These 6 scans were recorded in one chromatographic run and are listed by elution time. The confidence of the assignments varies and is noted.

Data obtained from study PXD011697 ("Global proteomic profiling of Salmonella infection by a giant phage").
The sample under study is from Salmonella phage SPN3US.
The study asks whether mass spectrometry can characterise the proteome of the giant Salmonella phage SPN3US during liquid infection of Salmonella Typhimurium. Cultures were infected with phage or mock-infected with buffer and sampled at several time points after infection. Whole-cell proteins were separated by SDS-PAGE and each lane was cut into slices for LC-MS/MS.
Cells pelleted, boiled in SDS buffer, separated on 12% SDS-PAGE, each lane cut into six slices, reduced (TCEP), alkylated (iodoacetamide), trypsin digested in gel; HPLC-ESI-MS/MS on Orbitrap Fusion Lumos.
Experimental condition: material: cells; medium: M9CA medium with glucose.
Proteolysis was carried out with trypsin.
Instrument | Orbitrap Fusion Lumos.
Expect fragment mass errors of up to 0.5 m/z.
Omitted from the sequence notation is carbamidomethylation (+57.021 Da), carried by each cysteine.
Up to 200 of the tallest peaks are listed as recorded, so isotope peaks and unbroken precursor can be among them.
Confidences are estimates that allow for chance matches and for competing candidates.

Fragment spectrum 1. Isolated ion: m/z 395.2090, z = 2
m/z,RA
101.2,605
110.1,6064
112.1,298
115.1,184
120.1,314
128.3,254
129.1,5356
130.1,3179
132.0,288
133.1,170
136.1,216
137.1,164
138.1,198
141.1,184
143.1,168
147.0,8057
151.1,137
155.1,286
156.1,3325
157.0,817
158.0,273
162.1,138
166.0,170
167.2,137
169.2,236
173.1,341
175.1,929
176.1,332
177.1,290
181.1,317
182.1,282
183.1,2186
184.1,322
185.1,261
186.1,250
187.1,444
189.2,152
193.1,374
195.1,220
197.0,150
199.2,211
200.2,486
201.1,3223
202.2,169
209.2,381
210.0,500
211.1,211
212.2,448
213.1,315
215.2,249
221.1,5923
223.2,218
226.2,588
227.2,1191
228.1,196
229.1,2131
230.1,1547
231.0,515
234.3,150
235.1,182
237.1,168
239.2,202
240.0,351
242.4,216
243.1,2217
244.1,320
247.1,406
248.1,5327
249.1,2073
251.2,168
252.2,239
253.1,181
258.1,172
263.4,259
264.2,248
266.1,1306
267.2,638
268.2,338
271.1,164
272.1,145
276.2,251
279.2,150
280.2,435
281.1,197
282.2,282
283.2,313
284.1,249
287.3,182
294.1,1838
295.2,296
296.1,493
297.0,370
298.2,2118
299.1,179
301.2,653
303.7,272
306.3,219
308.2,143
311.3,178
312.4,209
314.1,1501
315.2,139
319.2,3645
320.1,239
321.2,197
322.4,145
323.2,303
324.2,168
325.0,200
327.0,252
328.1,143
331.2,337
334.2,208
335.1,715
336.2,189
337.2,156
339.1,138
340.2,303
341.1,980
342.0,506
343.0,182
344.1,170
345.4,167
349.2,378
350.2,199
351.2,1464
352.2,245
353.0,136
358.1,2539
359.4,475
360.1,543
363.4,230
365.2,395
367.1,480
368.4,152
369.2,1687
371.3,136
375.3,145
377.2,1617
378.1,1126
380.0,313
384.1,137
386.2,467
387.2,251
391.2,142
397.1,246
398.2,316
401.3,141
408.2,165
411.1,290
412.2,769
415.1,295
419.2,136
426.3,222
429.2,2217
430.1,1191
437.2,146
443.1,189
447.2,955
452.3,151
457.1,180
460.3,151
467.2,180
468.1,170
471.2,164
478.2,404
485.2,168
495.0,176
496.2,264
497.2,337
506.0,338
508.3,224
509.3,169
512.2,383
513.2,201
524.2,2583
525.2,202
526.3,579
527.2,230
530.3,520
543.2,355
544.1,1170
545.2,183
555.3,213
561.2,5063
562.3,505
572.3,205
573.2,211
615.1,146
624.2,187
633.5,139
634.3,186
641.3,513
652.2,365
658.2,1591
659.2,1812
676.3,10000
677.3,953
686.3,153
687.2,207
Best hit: LDNQATK (prob. 0.98)
Modifications: none | Chemical formula: C32H56N10O13 | Calculated mass: 788.4028 Da | Precursor mass error: +0.8 ppm | Intensity explained: 36% | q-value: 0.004 | Measured neutral mass: 788.403 Da | Residues the ladder does not order: none
Interpreted peaks: y6 (676.3), y1 (147.0), y1-H2O (129.1), y2 (248.1), y5 (561.2), y3 (319.2), a2 (201.1), b5-H2O (524.2), y4-H2O (429.2), b2 (229.1), y6-NH3 (659.2), y4 (447.2), y6 isotope (677.3), y5 isotope (562.3), y5-H2O (543.2)

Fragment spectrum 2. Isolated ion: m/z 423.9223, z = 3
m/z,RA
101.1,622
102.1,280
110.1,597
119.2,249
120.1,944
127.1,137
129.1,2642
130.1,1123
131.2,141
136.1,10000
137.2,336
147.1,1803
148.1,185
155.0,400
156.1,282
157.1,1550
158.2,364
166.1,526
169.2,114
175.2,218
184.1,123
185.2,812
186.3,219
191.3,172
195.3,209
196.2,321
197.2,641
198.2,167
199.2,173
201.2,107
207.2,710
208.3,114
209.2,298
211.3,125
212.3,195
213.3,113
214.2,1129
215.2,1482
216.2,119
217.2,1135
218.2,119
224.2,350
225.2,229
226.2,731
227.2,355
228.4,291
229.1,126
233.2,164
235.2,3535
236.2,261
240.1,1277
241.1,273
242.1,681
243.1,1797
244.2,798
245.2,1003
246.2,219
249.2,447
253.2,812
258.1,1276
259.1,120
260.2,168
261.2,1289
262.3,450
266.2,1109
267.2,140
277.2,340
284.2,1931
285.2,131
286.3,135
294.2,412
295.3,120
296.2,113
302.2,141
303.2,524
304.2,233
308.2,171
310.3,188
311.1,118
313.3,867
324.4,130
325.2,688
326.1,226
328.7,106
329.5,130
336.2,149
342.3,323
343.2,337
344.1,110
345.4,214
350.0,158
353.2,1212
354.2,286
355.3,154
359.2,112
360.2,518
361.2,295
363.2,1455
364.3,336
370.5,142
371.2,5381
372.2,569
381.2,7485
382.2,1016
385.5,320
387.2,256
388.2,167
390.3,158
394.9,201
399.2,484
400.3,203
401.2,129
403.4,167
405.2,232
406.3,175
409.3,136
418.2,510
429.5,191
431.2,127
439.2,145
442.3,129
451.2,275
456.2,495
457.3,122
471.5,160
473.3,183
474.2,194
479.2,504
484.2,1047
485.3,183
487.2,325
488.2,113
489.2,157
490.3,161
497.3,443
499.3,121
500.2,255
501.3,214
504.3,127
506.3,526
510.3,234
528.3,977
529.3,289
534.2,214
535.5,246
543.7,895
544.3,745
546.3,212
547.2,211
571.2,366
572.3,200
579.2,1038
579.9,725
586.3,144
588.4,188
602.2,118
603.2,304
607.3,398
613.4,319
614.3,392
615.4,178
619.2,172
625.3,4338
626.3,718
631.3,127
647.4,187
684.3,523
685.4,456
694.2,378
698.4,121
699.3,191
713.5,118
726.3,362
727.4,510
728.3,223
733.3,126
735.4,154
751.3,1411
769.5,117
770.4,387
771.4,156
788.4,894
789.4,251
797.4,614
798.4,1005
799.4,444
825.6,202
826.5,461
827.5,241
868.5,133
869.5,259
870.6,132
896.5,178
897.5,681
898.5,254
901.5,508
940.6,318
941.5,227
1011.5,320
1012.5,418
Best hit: LALDRDIIVNK (prob. 0.90)
Modifications: none | Chemical formula: C56H100N16O17 | Calculated mass: 1268.7452 Da | Precursor mass error: -0.1 ppm | Intensity explained: 12% | Measured neutral mass: 1268.745 Da | Residues the ladder does not order: L3-I7
Interpreted peaks: y1-H2O (129.1), y1 (147.1), y2-H2O (243.1), a2 (157.1), y2 (261.2), y10²⁺ (579.2), y9²⁺ (543.7), b2 (185.2), b7 (797.4), y3 (360.2)

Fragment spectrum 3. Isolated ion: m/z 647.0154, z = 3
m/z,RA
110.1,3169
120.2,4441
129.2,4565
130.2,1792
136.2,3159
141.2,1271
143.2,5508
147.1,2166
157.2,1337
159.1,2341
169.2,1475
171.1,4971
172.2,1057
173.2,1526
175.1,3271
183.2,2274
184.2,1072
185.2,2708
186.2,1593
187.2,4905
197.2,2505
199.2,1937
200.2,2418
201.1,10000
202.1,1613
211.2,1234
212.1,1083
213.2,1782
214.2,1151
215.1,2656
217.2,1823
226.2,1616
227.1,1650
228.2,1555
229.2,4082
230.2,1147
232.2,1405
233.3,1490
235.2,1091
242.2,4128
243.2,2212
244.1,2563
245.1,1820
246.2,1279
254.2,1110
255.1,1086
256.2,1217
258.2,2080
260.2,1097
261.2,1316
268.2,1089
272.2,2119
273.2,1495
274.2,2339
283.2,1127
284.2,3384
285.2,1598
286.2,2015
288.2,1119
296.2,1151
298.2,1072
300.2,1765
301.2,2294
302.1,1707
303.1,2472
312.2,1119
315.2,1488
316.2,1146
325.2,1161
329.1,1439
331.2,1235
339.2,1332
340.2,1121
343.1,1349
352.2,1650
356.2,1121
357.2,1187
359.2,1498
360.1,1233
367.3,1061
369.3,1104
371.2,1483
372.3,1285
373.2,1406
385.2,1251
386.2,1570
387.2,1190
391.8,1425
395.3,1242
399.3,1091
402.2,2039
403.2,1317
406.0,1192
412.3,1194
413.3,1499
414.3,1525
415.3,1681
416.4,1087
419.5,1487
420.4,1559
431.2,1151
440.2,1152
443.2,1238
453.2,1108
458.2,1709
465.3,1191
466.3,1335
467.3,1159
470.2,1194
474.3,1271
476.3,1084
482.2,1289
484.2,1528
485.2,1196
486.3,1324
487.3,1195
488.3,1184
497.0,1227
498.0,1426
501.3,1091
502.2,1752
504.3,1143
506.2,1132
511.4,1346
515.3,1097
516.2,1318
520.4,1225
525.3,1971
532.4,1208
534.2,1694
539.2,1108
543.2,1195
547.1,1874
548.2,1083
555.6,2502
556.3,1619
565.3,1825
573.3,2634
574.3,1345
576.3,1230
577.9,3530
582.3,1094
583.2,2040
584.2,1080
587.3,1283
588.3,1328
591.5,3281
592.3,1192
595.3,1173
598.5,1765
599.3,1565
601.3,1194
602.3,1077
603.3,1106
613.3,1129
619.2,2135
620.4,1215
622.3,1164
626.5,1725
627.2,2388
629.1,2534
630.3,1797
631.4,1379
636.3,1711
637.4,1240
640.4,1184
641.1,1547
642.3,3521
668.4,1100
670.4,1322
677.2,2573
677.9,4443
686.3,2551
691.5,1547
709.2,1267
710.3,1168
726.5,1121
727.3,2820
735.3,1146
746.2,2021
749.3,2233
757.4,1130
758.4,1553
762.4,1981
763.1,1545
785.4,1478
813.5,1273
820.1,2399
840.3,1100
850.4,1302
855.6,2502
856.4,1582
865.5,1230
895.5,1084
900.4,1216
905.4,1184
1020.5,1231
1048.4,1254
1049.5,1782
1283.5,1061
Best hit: no reliable match
Measured neutral mass: 1938.024 Da

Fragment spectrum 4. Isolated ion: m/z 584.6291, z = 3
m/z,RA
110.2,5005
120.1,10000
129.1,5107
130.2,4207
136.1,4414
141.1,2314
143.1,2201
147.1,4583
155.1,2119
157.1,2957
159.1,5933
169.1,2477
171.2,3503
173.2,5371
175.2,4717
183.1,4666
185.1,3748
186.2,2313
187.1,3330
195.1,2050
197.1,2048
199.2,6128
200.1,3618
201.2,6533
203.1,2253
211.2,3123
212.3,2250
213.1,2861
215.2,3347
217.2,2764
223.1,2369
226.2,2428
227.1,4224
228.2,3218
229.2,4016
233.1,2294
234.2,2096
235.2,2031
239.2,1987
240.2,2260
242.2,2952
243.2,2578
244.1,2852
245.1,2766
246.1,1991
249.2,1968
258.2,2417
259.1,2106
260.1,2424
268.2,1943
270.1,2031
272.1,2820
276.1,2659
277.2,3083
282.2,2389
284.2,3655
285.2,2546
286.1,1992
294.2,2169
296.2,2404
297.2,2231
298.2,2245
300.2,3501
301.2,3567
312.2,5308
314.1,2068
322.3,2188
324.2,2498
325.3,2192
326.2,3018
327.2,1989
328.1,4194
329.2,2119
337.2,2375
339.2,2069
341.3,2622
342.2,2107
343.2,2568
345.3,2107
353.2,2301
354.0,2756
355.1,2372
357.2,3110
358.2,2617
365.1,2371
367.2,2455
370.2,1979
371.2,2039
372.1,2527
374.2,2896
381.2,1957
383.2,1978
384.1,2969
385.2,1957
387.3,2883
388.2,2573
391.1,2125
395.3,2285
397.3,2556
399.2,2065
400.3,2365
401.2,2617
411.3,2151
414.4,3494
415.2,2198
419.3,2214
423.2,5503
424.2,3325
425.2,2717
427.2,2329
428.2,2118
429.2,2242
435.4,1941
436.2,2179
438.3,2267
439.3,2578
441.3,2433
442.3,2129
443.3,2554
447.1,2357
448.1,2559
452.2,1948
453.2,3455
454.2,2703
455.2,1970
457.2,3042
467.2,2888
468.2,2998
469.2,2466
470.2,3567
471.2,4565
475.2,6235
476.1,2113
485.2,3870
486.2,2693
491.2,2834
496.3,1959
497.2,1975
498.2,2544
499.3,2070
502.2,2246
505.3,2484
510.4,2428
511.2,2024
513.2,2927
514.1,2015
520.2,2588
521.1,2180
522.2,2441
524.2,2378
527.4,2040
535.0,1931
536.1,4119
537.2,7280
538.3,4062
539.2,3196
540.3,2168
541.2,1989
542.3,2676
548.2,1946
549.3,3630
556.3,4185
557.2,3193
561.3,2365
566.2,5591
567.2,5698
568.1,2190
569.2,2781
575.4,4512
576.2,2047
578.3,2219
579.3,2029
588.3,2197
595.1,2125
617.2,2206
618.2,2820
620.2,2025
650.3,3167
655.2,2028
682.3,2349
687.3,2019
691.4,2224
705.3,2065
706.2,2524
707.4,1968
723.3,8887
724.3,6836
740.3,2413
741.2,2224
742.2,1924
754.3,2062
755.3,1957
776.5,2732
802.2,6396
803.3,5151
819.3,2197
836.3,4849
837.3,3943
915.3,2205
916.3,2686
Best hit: no reliable match
Measured neutral mass: 1750.865 Da

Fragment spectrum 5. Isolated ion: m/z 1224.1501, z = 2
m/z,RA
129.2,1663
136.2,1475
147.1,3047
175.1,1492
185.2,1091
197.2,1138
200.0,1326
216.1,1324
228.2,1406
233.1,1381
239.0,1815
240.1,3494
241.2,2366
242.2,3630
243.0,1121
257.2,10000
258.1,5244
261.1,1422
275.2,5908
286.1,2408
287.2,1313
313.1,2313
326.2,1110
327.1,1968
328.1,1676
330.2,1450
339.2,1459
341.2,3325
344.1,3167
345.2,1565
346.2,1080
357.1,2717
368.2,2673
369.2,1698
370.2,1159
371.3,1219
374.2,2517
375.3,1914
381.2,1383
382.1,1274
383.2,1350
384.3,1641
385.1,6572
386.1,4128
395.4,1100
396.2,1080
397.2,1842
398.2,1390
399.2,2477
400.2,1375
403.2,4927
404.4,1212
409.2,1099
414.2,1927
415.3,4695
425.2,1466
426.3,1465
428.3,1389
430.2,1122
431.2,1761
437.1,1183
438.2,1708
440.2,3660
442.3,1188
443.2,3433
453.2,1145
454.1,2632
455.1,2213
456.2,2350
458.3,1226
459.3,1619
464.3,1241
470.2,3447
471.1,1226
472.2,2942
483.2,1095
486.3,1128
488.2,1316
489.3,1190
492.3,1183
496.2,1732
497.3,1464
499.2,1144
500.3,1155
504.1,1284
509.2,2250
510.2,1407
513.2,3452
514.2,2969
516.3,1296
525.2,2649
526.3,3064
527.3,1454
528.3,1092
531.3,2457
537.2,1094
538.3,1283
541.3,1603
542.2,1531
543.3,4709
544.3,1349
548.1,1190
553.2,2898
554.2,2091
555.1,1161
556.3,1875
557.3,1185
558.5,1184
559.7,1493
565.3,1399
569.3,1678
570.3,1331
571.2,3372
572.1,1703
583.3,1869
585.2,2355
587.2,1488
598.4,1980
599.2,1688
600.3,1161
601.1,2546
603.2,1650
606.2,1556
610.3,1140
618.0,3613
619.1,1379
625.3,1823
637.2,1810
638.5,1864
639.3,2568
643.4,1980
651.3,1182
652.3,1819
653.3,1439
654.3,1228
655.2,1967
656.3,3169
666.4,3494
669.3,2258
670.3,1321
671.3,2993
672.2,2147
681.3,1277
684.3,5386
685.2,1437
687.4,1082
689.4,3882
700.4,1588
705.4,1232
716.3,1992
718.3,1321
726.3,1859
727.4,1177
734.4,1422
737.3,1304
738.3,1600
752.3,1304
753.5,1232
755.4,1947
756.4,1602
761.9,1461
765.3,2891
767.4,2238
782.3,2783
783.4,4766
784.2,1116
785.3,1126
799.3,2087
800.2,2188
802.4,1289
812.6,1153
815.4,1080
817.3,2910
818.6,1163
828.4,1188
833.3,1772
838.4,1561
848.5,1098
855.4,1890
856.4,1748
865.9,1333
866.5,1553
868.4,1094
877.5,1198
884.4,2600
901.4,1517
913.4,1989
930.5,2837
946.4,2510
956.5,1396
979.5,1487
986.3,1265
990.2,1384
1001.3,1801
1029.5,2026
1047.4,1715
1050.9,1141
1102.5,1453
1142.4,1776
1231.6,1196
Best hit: no confident match
Measured neutral mass: 2446.286 Da

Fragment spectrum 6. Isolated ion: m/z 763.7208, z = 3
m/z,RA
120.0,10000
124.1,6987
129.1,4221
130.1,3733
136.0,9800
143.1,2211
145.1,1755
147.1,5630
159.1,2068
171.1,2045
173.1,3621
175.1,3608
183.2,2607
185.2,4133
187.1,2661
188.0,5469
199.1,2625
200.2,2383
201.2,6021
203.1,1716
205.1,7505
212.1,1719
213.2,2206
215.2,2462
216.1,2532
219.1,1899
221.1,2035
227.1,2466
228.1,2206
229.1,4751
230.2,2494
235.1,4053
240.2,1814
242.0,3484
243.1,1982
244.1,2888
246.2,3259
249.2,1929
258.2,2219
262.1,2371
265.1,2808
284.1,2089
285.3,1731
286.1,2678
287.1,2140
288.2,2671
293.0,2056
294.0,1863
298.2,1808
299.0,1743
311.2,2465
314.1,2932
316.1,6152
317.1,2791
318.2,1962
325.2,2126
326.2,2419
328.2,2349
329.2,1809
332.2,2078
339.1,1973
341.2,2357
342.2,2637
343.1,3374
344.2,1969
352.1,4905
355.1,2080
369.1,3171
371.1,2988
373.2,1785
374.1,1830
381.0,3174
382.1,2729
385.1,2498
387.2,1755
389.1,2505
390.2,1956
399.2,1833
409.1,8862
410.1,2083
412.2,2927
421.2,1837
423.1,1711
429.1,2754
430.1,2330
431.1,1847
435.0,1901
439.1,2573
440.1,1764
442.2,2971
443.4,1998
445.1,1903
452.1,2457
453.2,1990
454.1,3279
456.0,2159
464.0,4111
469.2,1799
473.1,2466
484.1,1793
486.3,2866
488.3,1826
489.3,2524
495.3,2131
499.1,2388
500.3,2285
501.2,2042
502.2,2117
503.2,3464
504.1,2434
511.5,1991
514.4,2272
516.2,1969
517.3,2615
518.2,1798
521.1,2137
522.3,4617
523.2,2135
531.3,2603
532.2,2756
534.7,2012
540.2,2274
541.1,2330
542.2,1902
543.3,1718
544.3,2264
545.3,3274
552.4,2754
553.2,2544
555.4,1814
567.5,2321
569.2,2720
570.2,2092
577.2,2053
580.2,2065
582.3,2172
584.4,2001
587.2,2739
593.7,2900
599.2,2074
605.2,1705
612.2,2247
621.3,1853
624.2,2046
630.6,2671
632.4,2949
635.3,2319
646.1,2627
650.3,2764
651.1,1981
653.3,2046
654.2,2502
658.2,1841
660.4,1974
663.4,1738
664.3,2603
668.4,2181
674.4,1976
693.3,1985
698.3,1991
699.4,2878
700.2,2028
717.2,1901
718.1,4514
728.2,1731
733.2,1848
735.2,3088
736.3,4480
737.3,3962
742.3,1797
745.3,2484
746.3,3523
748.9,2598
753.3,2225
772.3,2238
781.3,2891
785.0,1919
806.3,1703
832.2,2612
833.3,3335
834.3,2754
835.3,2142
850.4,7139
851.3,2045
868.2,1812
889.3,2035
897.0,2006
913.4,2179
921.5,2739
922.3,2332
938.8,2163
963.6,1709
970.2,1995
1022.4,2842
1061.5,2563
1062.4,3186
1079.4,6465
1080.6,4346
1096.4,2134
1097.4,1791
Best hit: unassigned
Measured neutral mass: 2288.141 Da